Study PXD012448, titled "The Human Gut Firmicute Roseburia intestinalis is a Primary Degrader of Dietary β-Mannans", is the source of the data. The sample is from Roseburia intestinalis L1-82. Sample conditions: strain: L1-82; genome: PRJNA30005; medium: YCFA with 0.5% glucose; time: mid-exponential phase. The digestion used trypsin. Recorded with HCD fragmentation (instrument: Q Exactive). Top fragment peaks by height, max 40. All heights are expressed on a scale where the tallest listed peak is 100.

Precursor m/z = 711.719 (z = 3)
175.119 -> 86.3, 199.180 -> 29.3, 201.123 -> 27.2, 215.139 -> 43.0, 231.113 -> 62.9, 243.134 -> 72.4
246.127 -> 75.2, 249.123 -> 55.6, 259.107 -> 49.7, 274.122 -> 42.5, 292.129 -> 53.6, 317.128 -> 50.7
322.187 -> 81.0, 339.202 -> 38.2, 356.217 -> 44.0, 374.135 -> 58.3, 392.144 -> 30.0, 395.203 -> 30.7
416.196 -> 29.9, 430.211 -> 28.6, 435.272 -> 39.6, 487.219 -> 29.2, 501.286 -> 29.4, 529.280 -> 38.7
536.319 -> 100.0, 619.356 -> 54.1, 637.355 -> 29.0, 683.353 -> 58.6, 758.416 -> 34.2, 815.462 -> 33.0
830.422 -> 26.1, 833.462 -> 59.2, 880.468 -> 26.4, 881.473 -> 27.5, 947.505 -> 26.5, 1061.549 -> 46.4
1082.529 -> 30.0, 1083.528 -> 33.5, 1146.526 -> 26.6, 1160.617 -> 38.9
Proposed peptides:
* EFDLLELLVNNPNKVYGR (confidence 0.99)
Mods: none | Chemical formula: C97H153N25O29 | Intensity explained: 35% | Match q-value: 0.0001 | Taxon: Roseburia intestinalis | Precursor neutral mass: 2132.135 Da | Order taken from the database: E1-D3, E6-L7, P12-V15, Y16-G17
Explained peaks: 175.119 [y1] | 249.123 [a2] | 259.107 [b2-H2O] | 356.217 [LLE internal] | 374.135 [b3-H2O] | 392.144 [b3] | 395.203 [y3] | 487.219 [b4-H2O] | 637.355 [y11++] | 758.416 [y13++] | 833.462 [y7] | 947.505 [y8] | 1061.549 [y9] | 1160.617 [y10]